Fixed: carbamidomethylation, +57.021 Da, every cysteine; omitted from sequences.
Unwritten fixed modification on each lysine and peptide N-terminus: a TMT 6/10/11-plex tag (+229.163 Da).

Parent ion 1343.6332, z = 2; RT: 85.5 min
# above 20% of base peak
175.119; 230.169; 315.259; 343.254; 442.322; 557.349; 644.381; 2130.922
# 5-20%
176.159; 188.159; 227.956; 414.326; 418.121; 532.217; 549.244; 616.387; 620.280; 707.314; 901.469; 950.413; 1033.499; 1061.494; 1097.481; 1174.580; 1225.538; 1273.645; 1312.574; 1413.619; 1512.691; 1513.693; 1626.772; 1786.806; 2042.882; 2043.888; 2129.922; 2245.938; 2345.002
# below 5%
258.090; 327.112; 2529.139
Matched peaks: y_1 at 175.12, y_4 at 549.24, y_5 at 620.28, y_6 at 707.31, y_8 at 950.41, y_9 at 1097.48, y_10 at 1225.54, y_11 at 1312.57, y_12 at 1413.62, y_13 at 1512.69, y_17 at 2042.88, y_18 at 2129.92, b_1 at 343.25, b_2 at 442.32, b_3 at 557.35, b_4 at 644.38, b_6 at 901.47, b_7 at 1061.49, b_8 at 1174.58, b_9 at 1273.65, y_4-NH3 at 532.22, a_1 at 315.26, a_2 at 414.33, a_4 at 616.39, a_7 at 1033.50, internal PC at 258.09, internal PCC at 418.12, intact tag at 230.17, y_13 iso1 at 1513.69
Best match: LVDSPCCIVTSQFGWSANMER
Certainty: 99%
Mods: only the fixed ones; Molecular formula: C112[13C]4H181N30[15N]O36S3; Calculated mass: 2685.2552 Da; Mass error: -1.3 ppm; Explained intensity: 84%; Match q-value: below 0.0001; Protein match: Heat shock protein 83 (Hsp83, P02828); Observed mass: 2685.252 Da; Residues whose order the peaks leave open: P5-C6, G14-W15, N18-E20

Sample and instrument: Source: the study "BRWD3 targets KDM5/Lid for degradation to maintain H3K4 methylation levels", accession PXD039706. Source species: Drosophila melanogaster. Experimental condition: material: embryos; time: 18-24 h after egg laying; extract: anti-HA immunoprecipitation; mixed conditions: BRWD3-HA IP and Oregon-R control IP, 3 replicates each. Digestion was done with trypsin. Data were collected with HCD fragmentation on Orbitrap Fusion.